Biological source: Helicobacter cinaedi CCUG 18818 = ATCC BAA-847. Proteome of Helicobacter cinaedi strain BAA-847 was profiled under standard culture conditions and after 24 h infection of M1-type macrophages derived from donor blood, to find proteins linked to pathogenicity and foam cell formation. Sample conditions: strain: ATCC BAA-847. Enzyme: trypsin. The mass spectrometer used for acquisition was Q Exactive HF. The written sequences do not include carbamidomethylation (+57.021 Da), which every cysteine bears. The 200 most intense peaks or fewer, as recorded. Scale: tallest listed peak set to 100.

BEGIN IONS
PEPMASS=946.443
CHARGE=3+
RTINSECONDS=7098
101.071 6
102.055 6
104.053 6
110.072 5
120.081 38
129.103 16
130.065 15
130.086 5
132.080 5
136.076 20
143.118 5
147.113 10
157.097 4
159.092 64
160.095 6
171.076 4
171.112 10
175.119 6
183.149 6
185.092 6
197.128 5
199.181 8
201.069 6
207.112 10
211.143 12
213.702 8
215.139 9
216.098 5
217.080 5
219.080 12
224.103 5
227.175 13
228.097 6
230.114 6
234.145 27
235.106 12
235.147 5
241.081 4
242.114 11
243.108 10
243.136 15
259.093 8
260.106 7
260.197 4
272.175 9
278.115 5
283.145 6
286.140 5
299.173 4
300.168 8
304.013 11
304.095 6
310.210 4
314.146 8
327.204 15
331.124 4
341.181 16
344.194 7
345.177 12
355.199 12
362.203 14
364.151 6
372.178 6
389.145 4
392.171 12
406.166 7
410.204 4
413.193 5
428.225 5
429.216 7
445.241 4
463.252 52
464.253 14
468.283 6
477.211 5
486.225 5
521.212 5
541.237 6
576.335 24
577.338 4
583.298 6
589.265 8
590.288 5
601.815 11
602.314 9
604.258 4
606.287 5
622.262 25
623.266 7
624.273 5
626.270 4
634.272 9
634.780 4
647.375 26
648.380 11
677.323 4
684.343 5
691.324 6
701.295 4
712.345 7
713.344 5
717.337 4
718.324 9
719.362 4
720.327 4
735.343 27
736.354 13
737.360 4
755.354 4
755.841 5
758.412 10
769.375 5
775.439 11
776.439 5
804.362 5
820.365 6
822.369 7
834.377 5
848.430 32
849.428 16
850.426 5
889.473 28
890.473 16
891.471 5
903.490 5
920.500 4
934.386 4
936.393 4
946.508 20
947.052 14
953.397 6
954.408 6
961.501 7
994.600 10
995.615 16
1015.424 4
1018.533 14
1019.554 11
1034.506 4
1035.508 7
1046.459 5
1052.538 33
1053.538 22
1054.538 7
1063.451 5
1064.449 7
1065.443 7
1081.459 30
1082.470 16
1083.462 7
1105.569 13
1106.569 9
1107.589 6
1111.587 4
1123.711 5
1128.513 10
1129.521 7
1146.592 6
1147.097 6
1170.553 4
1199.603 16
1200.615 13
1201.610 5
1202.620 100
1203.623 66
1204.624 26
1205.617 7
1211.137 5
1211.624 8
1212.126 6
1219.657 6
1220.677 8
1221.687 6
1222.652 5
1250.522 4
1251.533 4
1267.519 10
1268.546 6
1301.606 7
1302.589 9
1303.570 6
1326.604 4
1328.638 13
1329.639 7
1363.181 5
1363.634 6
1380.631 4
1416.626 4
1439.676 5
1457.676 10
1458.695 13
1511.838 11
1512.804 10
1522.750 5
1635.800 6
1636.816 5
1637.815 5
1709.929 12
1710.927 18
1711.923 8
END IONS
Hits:
* FSENKSEMQWLEEFYNQALTQSK (secure)
Mods: none; Elemental formula: C126H185N31O42S; Theoretical neutral mass: 2836.3014 Da; Intensity explained: 45%; From protein: Biotin sulfoxide reductase (bisC, A0AAI8MPH3); Location: 574-596; Organism: Helicobacter cinaedi; Neutral mass: 2836.307 Da; Order taken from the database: F1-S2, N4-K5, S6-E7
What each peak is:
imm Q: 101.071
imm E: 102.055
imm M: 104.053
imm F: 120.081
y1-H2O: 129.103
y1-NH3: 130.086
imm Y: 136.076
y1: 147.113
imm W: 159.092
imm W 13C: 160.095
internal-LT-H2O: 197.128
a2: 207.112
internal-LT: 215.139
internal-QS: 216.098
internal-SE: 217.080
internal-TQ: 230.114
y2: 234.145
b2: 235.106
y2 13C: 235.147
internal-EE-H2O: 241.081
internal-NQ: 243.108
internal-LE: 243.136
internal-EE: 259.093
internal-MQ: 260.106
internal-WL-CO: 272.175
internal-YN: 278.115
internal-WL: 300.168
internal-NQA: 314.146
internal-SEN: 331.124
y3-H2O: 344.194
y3-NH3: 345.177
y3: 362.203
b3: 364.151
internal-LEE: 372.178
internal-WLE: 429.216
y8++: 445.241
y4: 463.252
y4 13C: 464.253
b8++: 477.211
b9++: 541.237
y5: 576.335
y5 13C: 577.338
b5-NH3: 589.265
b5: 606.287
b10++: 634.272
y6: 647.375
y6 13C: 648.380
y7-NH3: 758.412
y7: 775.439
y7 13C: 776.439
b7-H2O: 804.362
b7: 822.369
y8: 889.473
y8 13C: 890.473
y8 13C2: 891.471
b8-NH3: 936.393
b8: 953.397
b8 13C: 954.408
y9-NH3: 1035.508
y9: 1052.538
y9 13C: 1053.538
y9 13C2: 1054.538
b9-H2O: 1063.451
b9-NH3: 1064.449
b9-NH3 13C: 1065.443
b9: 1081.459
b9 13C: 1082.470
y10: 1199.603
y10 13C: 1200.615
y10 13C2: 1201.610
b10-NH3: 1250.522
b10-NH3 13C: 1251.533
b10: 1267.519
b21++: 1302.589
y11: 1328.638
y11 13C: 1329.639
b11: 1380.631
y12-H2O: 1439.676
y12: 1457.676